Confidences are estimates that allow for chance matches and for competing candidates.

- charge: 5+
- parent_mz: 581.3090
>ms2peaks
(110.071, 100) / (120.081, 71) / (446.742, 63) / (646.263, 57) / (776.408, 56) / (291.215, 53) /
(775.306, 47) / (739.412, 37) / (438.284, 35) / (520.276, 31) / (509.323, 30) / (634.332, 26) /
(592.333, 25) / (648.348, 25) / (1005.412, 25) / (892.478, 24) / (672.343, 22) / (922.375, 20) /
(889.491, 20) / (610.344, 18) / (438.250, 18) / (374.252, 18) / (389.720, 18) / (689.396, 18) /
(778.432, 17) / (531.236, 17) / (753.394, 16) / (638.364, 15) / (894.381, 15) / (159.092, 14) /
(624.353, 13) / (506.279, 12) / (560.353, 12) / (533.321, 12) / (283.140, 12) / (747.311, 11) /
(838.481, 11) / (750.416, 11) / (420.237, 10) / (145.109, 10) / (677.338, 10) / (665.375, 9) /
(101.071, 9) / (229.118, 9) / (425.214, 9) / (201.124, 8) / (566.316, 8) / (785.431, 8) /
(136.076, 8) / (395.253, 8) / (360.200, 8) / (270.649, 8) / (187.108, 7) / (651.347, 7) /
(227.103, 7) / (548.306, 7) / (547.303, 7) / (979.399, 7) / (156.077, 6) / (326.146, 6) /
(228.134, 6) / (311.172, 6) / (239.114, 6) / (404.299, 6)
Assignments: 291.215 -> y1 | 438.284 -> y2 | 509.323 -> y3 | 638.364 -> y4 | 739.412 -> y5 | 838.481 -> y6 | 395.253 -> b2 | 610.344 -> b5 | 778.432 -> b7 | 389.720 -> b7²⁺ | 892.478 -> b8 | 446.742 -> b8²⁺ | 520.276 -> b9²⁺ | 634.332 -> b11²⁺ | 311.172 -> y4-NH3²⁺ | 592.333 -> b5-H2O | 201.124 -> internal TV | 228.134 -> internal VQ | 229.118 -> internal LD | 283.140 -> internal PAN | 101.071 -> imm Q | 110.071 -> imm H | 120.081 -> imm F | 145.109 -> tag ion
Plausible peptides:
1. [iTRAQ4plex]-LHGGTPANFLDVGGGATVQQVTEAFK[iTRAQ4plex] - fairly confident, 90%
Modified residues: an iTRAQ 4-plex tag on the N-terminus and an iTRAQ 4-plex tag on K26
Chemical formula: C124[13C]6H204N34[15N]2O39
Monoisotopic mass: 2901.5228 Da
Explained intensity: 52%
Source protein: Succinate--CoA ligase [ADP-forming] subunit beta, mitochondrial (Sucla2, Q9Z2I9)
Protein's organism: Mus musculus
Order taken from the database: L1-H2, G3-T5, P6-A7, L10-D11, V12-Q20

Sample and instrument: Sampled organism(s): Mus musculus. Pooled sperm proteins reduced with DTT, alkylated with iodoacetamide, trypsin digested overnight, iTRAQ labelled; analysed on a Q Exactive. Sample details: material: sperm; itraq mix: Cmtm4 knockout and wild type. Peptides were produced with trypsin as the protease. Which instrument? Q Exactive.